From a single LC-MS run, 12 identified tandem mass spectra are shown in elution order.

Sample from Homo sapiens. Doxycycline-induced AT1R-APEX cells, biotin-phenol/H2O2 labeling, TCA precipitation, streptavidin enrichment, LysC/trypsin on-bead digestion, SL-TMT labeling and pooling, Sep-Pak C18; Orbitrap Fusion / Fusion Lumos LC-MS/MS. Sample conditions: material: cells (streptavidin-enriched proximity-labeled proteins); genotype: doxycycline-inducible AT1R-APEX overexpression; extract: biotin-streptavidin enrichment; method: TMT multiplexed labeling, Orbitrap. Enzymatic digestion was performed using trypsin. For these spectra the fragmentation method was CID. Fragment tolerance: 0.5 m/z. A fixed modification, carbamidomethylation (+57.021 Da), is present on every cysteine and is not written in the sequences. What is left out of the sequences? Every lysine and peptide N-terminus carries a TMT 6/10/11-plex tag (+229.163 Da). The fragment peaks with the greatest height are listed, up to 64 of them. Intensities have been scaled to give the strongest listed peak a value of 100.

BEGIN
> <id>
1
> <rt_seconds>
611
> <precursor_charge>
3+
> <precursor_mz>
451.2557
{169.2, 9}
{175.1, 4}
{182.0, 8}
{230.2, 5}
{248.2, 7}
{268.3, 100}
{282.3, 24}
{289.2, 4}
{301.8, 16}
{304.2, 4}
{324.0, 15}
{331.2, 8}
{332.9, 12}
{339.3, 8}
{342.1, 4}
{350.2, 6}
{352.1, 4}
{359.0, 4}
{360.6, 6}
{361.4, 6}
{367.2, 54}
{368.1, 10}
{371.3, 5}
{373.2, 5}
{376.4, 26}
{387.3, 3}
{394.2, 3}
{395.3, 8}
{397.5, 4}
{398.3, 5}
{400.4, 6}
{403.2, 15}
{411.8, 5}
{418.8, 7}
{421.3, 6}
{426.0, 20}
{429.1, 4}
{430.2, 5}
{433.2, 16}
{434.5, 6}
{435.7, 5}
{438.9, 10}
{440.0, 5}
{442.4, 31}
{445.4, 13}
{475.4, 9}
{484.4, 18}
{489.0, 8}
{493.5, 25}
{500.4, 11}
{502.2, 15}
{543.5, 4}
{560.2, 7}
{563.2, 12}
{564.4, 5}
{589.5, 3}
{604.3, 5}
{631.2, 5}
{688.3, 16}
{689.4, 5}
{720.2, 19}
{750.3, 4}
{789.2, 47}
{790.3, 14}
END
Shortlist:
* HPVTGEVVER	99%
Order taken from the database: P2-V3
Peak assignments: 175.1 is y1 | 282.3 is b3²⁺ | 304.2 is y2 | 332.9 is b4²⁺ | 367.2 is b1 | 368.1 is b1+i | 395.3 is y7²⁺ | 403.2 is y3 | 426.0 is b6²⁺ | 475.4 is b7²⁺ | 484.4 is y9-H2O²⁺ or y4-H2O | 493.5 is y9²⁺ | 502.2 is y4 | 563.2 is b3 | 564.4 is b3+i | 631.2 is y5 | 688.3 is y6 | 689.4 is y6+i | 789.2 is y7 | 790.3 is y7+i

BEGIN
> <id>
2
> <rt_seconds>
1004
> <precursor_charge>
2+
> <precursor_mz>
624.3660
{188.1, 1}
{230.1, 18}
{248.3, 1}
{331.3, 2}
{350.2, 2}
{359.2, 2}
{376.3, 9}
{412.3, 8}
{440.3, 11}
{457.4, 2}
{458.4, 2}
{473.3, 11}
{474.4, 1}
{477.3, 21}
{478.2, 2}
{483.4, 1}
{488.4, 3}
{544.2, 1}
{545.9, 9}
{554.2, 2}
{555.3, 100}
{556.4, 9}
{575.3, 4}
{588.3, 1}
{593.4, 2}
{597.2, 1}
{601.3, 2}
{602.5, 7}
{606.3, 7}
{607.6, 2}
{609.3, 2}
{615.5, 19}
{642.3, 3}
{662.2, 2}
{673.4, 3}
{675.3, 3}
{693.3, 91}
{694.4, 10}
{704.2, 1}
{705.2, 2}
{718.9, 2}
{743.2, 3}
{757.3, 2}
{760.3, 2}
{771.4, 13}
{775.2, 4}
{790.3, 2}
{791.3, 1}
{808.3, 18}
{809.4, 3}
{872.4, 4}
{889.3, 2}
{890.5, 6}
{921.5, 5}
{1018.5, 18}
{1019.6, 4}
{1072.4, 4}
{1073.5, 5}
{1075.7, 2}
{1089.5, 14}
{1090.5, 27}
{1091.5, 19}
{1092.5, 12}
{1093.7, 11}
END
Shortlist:
* PIDSETK	90%
Order taken from the database: none
Peak assignments: 359.2 is y1-NH3 | 376.3 is y1 | 412.3 is a2 | 440.3 is b2 | 477.3 is y2 | 478.2 is y2+i | 555.3 is b3 | 556.4 is b3+i | 606.3 is y3 | 615.5 is precursor-H2O²⁺ | 642.3 is b4 | 675.3 is y4-H2O | 693.3 is y4 | 694.4 is y4+i | 771.4 is b5 | 808.3 is y5 | 809.4 is y5+i | 872.4 is b6 | 921.5 is y6

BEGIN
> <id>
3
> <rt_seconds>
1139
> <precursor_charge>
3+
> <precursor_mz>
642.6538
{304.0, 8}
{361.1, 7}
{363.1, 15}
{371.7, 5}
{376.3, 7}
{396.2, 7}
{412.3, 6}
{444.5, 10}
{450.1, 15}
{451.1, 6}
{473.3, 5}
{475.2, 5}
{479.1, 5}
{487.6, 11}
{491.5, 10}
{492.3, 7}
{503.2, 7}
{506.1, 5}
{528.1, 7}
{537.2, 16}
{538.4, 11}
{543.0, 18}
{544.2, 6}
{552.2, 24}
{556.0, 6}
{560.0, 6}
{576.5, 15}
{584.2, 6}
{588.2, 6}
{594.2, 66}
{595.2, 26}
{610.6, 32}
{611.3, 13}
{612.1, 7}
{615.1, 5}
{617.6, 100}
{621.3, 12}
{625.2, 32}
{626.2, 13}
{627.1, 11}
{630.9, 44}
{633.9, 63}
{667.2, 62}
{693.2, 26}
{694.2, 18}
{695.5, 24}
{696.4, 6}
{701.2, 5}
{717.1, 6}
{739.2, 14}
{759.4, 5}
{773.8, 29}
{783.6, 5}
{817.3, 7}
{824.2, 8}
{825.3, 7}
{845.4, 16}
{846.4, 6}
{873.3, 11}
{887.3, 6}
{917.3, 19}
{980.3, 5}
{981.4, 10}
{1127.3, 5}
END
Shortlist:
* IEGTQESQMVGSSSTR	90%
Order taken from the database: I1-E6, S7-Q8, S14-R16
Peak assignments: 363.1 is y3 | 450.1 is y4 | 451.1 is y4+i | 537.2 is y5 | 552.2 is b8²⁺ | 594.2 is y6 | 595.2 is y6+i | 617.6 is b9²⁺ | 667.2 is b10²⁺ | 693.2 is y7 | 695.5 is b11²⁺ | 739.2 is b12²⁺ | 824.2 is y8 | 887.3 is b6

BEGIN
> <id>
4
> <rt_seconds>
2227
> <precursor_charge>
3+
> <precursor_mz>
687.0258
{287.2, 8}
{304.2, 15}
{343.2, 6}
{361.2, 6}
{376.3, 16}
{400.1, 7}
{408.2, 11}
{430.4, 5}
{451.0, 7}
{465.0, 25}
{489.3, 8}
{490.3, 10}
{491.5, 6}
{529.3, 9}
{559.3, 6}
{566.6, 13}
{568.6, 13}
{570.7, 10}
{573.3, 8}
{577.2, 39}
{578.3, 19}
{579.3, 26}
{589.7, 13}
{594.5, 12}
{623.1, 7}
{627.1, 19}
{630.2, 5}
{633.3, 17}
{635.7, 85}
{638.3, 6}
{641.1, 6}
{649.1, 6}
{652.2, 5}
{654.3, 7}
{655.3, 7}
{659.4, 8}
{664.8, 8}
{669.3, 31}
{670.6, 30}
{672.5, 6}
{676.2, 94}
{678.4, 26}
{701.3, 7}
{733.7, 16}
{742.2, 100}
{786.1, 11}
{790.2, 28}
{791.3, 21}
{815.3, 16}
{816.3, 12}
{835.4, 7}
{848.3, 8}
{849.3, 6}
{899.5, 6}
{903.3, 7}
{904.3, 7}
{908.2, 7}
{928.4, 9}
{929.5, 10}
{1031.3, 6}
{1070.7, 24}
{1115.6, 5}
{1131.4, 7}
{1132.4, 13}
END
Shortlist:
* TIEQNINNLNVSEADR	99%
Order taken from the database: T1-E3, A14-R16
Peak assignments: 287.2 is b3²⁺ | 361.2 is y3 | 490.3 is y4 | 566.6 is y10²⁺ | 573.3 is b3 | 577.2 is y5 | 578.3 is y5+i | 579.3 is b8²⁺ | 635.7 is b9²⁺ | 676.2 is y6 | 701.3 is b4 | 742.2 is b11²⁺ | 790.2 is y7 | 815.3 is b5 | 903.3 is y8 | 928.4 is b6 | 1131.4 is y10

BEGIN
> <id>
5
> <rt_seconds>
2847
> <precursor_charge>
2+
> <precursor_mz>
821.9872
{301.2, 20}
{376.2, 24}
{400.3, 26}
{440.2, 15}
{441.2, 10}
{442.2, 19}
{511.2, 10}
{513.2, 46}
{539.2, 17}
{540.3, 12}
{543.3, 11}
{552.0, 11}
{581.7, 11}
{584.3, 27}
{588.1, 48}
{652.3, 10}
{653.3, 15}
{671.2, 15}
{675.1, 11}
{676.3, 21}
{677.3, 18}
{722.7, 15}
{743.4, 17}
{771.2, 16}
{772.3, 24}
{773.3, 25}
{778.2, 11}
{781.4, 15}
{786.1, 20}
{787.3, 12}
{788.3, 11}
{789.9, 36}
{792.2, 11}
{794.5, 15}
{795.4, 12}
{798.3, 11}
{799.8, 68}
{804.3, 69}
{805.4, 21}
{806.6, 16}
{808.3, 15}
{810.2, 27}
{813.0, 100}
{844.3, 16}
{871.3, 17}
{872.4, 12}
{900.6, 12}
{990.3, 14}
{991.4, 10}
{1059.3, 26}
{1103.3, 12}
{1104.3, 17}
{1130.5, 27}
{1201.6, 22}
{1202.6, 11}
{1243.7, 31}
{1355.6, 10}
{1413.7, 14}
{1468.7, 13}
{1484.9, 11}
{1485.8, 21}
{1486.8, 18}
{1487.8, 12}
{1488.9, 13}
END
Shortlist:
* AVLASQTSLTPLGR	99%
Order taken from the database: S8-L9, P11-G13
Peak assignments: 301.2 is b1 | 400.3 is b2 | 442.2 is y4 | 513.2 is b3 | 543.3 is y5 | 584.3 is b4 | 653.3 is b5-H2O | 671.2 is b5 | 743.4 is y7 | 781.4 is b6-H2O | 813.0 is precursor-H2O²⁺ | 844.3 is y8 | 900.6 is b7 | 1059.3 is y10 | 1130.5 is y11 | 1201.6 is b10 | 1202.6 is b10+i | 1243.7 is y12 | 1468.7 is b13

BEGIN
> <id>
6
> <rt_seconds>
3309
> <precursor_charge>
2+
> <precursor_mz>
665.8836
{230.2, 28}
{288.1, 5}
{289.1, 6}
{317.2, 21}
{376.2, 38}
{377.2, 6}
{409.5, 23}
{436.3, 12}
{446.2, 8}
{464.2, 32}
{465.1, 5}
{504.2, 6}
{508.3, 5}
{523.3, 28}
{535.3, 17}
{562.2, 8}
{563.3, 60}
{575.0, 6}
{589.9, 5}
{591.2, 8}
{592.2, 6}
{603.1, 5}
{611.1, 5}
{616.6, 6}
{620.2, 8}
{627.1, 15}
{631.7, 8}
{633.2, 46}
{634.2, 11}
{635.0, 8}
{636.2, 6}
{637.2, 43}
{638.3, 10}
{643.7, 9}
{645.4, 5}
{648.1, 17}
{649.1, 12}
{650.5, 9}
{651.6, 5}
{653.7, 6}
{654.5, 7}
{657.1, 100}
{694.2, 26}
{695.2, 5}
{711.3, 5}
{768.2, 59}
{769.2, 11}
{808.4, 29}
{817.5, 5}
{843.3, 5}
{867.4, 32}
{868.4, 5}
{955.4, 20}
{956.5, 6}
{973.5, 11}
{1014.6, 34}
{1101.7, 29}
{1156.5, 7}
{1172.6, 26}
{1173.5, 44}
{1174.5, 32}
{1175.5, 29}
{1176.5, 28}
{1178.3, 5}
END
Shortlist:
* SFVMNFK	99%
Order taken from the database: none
Peak assignments: 289.1 is a1 | 317.2 is b1 | 376.2 is y1 | 377.2 is y1+i | 436.3 is a2 | 446.2 is b2-H2O | 464.2 is b2 | 465.1 is b2+i | 523.3 is y2 | 535.3 is a3 | 563.3 is b3 | 620.2 is y3-NH3 | 637.2 is y3 | 638.3 is y3+i | 657.1 is precursor-H2O²⁺ | 694.2 is b4 | 695.2 is b4+i | 768.2 is y4 | 769.2 is y4+i | 808.4 is b5 | 867.4 is y5 | 868.4 is y5+i | 955.4 is b6 | 956.5 is b6+i | 1014.6 is y6

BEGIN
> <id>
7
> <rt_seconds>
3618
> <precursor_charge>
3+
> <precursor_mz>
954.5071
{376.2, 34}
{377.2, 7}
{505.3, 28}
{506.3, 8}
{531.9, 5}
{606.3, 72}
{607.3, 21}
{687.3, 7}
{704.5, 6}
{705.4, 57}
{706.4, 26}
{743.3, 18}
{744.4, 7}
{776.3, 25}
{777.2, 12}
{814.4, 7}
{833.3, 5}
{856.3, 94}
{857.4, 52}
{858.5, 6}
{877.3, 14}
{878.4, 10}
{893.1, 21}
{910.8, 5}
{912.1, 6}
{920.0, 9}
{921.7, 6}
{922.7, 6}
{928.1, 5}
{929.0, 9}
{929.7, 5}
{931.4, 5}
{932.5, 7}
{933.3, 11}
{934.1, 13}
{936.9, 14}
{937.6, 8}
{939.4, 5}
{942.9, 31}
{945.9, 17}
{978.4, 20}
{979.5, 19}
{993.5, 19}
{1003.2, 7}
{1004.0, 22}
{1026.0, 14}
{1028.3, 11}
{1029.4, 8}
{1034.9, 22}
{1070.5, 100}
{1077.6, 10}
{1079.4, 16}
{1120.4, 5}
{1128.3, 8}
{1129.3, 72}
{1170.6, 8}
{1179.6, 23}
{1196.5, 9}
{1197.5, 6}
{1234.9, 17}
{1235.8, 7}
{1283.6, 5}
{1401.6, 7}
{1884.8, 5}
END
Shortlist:
* SSPELLPSGVTDENEVTTAVTEK	99%
Order taken from the database: S1-L5, P7-V10, T11-E15
Peak assignments: 376.2 is y1 | 377.2 is y1+i | 505.3 is y2 | 506.3 is y2+i | 606.3 is y3 | 607.3 is y3+i | 687.3 is y4-H2O | 705.4 is y4 | 706.4 is y4+i | 743.3 is b5 | 744.4 is b5+i | 776.3 is y5 | 777.2 is y5+i | 833.3 is y13²⁺ | 856.3 is b6 | 857.4 is b6+i | 877.3 is y6 | 878.4 is y6+i | 893.1 is b15²⁺ | 933.3 is b16-H2O²⁺ | 942.9 is b16²⁺ | 945.9 is y16-H2O²⁺ | 978.4 is y7 | 993.5 is b17²⁺ | 1034.9 is b18-H2O²⁺ or b18-NH3²⁺ | 1077.6 is y8 | 1079.4 is b19²⁺ or b9-H2O | 1128.3 is b20²⁺ | 1196.5 is b10 | 1197.5 is b10+i

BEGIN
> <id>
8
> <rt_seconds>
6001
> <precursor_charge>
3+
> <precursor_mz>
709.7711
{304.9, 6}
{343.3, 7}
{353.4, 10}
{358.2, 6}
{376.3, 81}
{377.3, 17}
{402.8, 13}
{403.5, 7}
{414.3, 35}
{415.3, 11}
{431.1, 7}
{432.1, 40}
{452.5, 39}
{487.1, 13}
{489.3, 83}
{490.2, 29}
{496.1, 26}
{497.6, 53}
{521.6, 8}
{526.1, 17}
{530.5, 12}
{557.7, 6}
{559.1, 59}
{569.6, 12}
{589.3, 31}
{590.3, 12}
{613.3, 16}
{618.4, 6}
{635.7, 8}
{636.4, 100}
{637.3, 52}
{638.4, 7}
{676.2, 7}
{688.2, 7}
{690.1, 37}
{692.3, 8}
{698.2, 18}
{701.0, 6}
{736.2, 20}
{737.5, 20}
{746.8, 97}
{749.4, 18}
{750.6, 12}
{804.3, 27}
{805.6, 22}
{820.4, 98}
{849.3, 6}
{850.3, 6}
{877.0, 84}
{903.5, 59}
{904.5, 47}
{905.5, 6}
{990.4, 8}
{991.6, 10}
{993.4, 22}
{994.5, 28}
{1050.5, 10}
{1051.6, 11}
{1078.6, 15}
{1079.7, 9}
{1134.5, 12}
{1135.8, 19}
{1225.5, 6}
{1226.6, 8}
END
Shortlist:
* IAPPPVVSSGPFLFIK	99%
Order taken from the database: P3-V6, P11-F12
Peak assignments: 343.3 is b1 | 358.2 is y1-H2O | 376.3 is y1 | 377.3 is y1+i | 402.8 is b6²⁺ | 414.3 is b2 | 415.3 is b2+i | 489.3 is y2 | 490.2 is y2+i | 496.1 is b8²⁺ | 497.6 is y6²⁺ | 526.1 is y7²⁺ | 530.5 is b9-H2O²⁺ | 559.1 is b10-H2O²⁺ | 569.6 is y8²⁺ | 613.3 is y9²⁺ | 618.4 is y3-H2O | 636.4 is y3 | 637.3 is y3+i | 690.1 is b12²⁺ | 737.5 is b13-H2O²⁺ | 746.8 is b13²⁺ | 749.4 is y4 | 804.3 is b6 | 820.4 is b14²⁺ | 877.0 is b15²⁺ | 903.5 is b7 | 990.4 is b8 | 993.4 is y6 | 1050.5 is y7 | 1134.5 is b10

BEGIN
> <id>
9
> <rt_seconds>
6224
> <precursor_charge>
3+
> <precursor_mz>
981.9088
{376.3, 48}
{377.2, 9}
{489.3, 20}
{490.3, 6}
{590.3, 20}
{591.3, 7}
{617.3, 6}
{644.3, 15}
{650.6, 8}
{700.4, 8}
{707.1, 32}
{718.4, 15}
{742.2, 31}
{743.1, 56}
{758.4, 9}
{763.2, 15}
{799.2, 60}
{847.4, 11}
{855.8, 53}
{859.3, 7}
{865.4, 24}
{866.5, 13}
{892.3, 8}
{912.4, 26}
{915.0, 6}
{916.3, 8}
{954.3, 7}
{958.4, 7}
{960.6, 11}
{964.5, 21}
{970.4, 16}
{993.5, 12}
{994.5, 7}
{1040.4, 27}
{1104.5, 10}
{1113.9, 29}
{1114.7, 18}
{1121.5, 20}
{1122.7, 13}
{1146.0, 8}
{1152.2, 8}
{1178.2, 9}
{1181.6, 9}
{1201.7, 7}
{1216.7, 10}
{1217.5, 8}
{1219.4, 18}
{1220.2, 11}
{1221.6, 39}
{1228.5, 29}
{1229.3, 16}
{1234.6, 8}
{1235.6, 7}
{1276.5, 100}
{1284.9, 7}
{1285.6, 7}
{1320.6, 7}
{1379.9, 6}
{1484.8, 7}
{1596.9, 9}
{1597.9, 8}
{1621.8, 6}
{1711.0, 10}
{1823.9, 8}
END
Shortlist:
* AALSSQQQQQLALLLQQFQTLK	90%
Order taken from the database: A1-L11
Peak assignments: 376.3 is y1 | 377.2 is y1+i | 489.3 is y2 | 490.3 is y2+i | 590.3 is y3 | 591.3 is y3+i | 700.4 is y4-H2O | 707.1 is b11²⁺ | 718.4 is y4 | 742.2 is b12²⁺ | 799.2 is b13²⁺ | 847.4 is y5-H2O | 855.8 is b14²⁺ | 865.4 is y5 | 866.5 is y5+i | 912.4 is b15²⁺ | 993.5 is y6 | 994.5 is y6+i | 1040.4 is b17²⁺ | 1104.5 is y7-NH3 or b18-H2O²⁺ | 1113.9 is b18²⁺ | 1121.5 is y7 | 1122.7 is y7+i | 1216.7 is y8-H2O | 1219.4 is b20-H2O²⁺ | 1221.6 is y19-H2O²⁺ or y19-NH3²⁺ | 1228.5 is b20²⁺ | 1234.6 is y8 | 1235.6 is y8+i | 1284.9 is b21²⁺ | 1596.9 is b13 | 1597.9 is b13+i

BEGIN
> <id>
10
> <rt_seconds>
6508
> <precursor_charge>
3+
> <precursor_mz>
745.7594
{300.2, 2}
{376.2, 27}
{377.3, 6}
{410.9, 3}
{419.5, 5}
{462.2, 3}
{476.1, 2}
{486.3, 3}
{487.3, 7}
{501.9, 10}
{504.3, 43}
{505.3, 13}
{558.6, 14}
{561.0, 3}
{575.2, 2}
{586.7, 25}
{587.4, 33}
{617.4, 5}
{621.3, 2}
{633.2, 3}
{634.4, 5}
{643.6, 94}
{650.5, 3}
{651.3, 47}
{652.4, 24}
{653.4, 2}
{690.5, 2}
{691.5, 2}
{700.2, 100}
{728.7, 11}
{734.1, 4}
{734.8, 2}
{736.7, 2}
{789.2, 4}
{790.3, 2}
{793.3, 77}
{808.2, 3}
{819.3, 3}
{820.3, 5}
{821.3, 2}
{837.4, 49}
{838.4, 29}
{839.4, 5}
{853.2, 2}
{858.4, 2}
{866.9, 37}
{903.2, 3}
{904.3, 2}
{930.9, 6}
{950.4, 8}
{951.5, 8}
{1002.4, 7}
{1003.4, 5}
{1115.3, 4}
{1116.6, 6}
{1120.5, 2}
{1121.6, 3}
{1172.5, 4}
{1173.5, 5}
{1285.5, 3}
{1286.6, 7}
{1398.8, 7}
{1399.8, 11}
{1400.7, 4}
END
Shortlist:
* EEMGIGGVLGLLWFQK	99%
Order taken from the database: E1-I5
Peak assignments: 376.2 is y1 | 377.3 is y1+i | 486.3 is y2-H2O | 487.3 is y2-NH3 | 501.9 is b8²⁺ | 504.3 is y2 | 505.3 is y2+i | 558.6 is b9²⁺ | 586.7 is b10²⁺ | 617.4 is y8²⁺ | 633.2 is y3-H2O | 643.6 is b11²⁺ | 651.3 is y3 | 652.4 is y3+i | 700.2 is b12²⁺ | 789.2 is b5 | 790.3 is b5+i | 793.3 is b13²⁺ | 819.3 is y4-H2O | 820.3 is y4-NH3 | 821.3 is y4-NH3+i | 837.4 is y4 | 838.4 is y4+i | 866.9 is b14²⁺ | 903.2 is b7 | 904.3 is b7+i | 950.4 is y5 | 1002.4 is b8 | 1003.4 is b8+i | 1172.5 is b10 | 1285.5 is b11 | 1398.8 is b12

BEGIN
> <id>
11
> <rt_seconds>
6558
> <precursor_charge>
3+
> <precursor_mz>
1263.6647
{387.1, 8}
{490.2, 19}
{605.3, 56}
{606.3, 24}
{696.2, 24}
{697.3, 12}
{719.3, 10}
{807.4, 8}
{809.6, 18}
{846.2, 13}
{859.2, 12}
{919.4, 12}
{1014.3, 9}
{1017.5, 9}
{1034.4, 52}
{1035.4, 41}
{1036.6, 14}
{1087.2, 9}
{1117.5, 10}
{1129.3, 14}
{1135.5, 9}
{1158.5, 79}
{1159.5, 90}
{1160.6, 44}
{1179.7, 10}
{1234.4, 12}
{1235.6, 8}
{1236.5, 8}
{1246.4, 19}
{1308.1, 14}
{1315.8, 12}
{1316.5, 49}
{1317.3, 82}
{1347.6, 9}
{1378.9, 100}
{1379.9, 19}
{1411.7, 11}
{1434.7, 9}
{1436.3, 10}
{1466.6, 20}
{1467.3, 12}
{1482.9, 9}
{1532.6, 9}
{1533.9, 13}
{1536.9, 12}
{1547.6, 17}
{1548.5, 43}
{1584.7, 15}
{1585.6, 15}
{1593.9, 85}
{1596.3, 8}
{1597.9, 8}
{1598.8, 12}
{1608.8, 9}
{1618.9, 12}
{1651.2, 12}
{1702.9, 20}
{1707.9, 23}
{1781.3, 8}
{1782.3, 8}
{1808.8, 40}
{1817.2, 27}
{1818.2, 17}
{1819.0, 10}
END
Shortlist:
* FLDNSLDTVLNRPPGFLQVCDWLYPLVPDR	90%
Order taken from the database: F1-L2, S5-L6, N11-R12, P13-Q18, V19-D21, W22-L23, P25-V27, P28-R30
Peak assignments: 387.1 is y3 | 490.2 is b2 | 605.3 is b3 | 606.3 is b3+i | 696.2 is y6 | 697.3 is y6+i | 719.3 is b4 | 809.6 is b12²⁺ | 859.2 is y7 | 919.4 is b6 | 1034.4 is b7 | 1035.4 is b7+i | 1117.5 is b8-H2O | 1129.3 is b18²⁺ | 1135.5 is b8 | 1158.5 is y9 | 1234.4 is b9 | 1316.5 is b21²⁺ | 1347.6 is b10 | 1532.6 is y12 | 1547.6 is b24²⁺

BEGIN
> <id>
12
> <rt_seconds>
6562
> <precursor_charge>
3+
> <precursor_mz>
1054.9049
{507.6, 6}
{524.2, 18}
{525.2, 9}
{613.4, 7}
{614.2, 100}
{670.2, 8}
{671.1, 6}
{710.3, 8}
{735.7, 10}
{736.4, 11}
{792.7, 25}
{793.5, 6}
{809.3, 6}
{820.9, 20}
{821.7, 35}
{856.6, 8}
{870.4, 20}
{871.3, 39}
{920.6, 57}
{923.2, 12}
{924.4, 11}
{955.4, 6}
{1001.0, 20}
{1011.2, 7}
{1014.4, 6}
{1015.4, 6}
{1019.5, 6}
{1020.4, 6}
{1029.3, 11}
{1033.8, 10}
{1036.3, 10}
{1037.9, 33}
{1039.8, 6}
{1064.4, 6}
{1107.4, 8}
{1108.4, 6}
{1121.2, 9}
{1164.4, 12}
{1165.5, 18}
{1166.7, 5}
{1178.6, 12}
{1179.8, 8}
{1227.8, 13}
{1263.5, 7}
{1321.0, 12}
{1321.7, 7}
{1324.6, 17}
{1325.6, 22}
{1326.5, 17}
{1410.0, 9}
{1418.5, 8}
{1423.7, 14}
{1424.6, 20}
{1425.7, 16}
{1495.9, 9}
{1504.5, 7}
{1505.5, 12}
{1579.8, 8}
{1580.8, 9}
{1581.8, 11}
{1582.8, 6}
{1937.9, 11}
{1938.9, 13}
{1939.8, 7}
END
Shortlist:
* VQAEKPDIMLGVVCGALNVADAMFR	99%
Order taken from the database: V1-K5, P6-D7, A20-D21, A22-R25
Peak assignments: 524.2 is y4 | 614.2 is b7²⁺ | 670.2 is b8²⁺ | 710.3 is y6 | 736.4 is b9²⁺ | 792.7 is b10²⁺ | 809.3 is y7 | 820.9 is b11²⁺ | 870.4 is b12²⁺ | 923.2 is y8 | 1014.4 is b5 | 1036.3 is y9 | 1064.4 is b16²⁺ | 1107.4 is y10 | 1108.4 is y10+i | 1164.4 is y11 | 1321.7 is b8-H2O | 1324.6 is y12 | 1423.7 is y13 | 1579.8 is y15 | 1580.8 is y15+i